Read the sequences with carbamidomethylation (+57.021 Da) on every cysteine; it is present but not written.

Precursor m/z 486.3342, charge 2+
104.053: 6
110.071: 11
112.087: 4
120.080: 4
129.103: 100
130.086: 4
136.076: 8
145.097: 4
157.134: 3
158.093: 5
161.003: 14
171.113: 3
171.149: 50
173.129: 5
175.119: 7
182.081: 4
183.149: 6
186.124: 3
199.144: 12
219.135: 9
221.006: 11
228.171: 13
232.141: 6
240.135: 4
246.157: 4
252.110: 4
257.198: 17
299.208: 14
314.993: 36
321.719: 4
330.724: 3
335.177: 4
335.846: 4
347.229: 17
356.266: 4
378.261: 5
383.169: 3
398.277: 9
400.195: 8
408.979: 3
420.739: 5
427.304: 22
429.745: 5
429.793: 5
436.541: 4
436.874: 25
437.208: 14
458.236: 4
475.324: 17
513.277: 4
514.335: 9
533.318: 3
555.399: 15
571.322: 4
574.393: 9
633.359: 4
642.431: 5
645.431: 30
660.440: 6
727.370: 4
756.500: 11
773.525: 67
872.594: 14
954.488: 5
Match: VVKAVKKSL - 0.99
PTMs: none; Theoretical neutral mass: 970.6539 Da; Mass error: -0.1 ppm; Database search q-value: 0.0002; Protein: Pyruvate dehydrogenase E1 component subunit beta, mitochondrial (pdhb-1, O44451); Position in protein: 341-349; Measured neutral mass: 970.654 Da; Specificity: one end was not made by the enzyme
Labelled peaks: a2 = 171.149; b2 = 199.144; y2 = 219.135; internal-VKA = 299.208; y3 = 347.229; internal-VKK = 356.266; y7-H2O++ = 378.261; b4 = 398.277; internal-KAVK = 427.304; y4 = 475.324; y5 = 574.393; y6 = 645.431; y7-NH3 = 756.500; y7 = 773.525; y8 = 872.594

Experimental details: Material from Caenorhabditis elegans was analysed. Conditions of this sample: strain: syp-4::ha(ie29); gfp::cosa-1(meIs8); genotype: HA-tagged SYP-4, GFP-tagged COSA-1; material: meiotic nuclei from germline; time: young adult (48 hours after L1); medium: peptone-enriched nematode growth medium with E. coli OP50; treatment: bait: anti-HA antibody (SYP-4::HA); extract: anti-HA immunoprecipitation, in-gel digestion. The digestion used chymotrypsin.